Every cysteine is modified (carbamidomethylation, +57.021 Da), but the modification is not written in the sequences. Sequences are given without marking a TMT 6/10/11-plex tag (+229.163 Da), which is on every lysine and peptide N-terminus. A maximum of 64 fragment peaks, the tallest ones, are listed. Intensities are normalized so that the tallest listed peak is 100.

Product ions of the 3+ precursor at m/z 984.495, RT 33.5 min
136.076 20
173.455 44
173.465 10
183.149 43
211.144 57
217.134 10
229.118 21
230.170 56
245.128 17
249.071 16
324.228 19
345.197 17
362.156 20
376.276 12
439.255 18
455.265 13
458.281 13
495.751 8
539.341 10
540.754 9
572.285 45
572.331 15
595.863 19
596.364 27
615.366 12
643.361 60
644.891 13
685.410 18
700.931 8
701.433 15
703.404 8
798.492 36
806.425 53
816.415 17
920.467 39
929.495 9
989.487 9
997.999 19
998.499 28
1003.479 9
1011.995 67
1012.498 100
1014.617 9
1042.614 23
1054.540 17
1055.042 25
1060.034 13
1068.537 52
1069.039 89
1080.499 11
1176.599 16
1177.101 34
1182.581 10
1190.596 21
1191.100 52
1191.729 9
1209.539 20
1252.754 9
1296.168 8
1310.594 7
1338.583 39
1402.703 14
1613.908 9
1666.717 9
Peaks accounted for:
136.08	immonium Y
230.17	whole tag
249.07	y2
324.23	internal PII
345.20	b1
362.16	y3
439.26	internal PIID
455.27	internal LPFP
458.28	b2
615.37	a4
643.36	b4
685.41	internal PTEK
798.49	internal PTEKL
806.43	b5
816.42	y7
920.47	b6
929.50	y8
1003.48	b13-NH3++
1012.00	b13++
1012.50	b13++ 13C
1060.03	b14-NH3++
1068.54	b14++
1069.04	b14++ 13C
1080.50	b7
1190.60	b16++
1191.10	b16++ 13C
1209.54	b8
1310.59	a9
1338.58	b9
1613.91	y12
Proposed peptides:
#1 DINAYNCEEPTEKLPFPIIDD - confident, 99%
Elemental formula: C126[13C]8H205N27[15N]2O43S
Intensity explained: 59%
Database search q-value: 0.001
From protein: Peroxiredoxin-6 (PRDX6, P30041)

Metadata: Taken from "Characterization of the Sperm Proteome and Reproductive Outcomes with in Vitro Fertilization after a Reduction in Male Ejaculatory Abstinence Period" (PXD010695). The sample originates from Homo sapiens. Sample details: material: sperm from semen; clinical group: normal. Cleavage enzyme: trypsin. Instrument used: Orbitrap Fusion. Fragmentation used: HCD.